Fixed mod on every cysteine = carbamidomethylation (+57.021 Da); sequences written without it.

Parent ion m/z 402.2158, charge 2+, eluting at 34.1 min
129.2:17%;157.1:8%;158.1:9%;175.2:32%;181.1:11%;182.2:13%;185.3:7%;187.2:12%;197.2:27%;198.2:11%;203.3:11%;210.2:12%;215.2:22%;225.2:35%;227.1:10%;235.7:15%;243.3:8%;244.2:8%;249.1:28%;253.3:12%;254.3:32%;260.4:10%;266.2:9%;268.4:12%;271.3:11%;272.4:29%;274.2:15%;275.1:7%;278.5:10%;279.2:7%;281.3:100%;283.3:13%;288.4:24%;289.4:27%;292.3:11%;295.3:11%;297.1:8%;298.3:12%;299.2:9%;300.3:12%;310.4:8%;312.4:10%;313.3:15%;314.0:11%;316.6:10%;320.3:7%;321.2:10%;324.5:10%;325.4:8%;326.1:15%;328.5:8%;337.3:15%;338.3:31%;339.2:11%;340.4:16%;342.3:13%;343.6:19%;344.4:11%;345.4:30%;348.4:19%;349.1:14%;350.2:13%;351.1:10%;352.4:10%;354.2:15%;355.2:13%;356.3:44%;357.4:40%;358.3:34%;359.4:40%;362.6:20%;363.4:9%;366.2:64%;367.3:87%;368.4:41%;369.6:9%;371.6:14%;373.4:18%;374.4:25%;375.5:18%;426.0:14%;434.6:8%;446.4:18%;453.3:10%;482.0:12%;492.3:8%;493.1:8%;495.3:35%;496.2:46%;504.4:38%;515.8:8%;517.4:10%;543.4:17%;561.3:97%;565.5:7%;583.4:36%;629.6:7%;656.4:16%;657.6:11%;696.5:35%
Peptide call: ELDSALR
Chance of being right: 98%
PTMs: none
Calculated mass: 802.4185 Da
Explained intensity: 20%
Backbone bonds with an ion: 5 of 6
Protein: Karst, isoform E (kst, A8JNJ6)
Neutral mass: 802.417 Da
Order not fixed by the main ion series: E1-L2
Peak assignments: y1 = 175.2, y2 = 288.4, y3 = 359.4, y4 = 446.4, y5 = 561.3, y5^2 = 281.3, b2 = 243.3, b6 = 629.6, y2-NH3 = 271.3, b2-H2O = 225.2, a2 = 215.2

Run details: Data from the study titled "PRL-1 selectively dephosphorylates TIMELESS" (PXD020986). Taxonomy: Drosophila melanogaster. tagged TIM or PER with kinases, plus PRL-1 or PRL-1 dsRNA. Digested with trypsin. The fragmentation method was CID, and the measurements were made on LTQ Orbitrap Elite. Fragment m/z values are accurate only to about 0.5.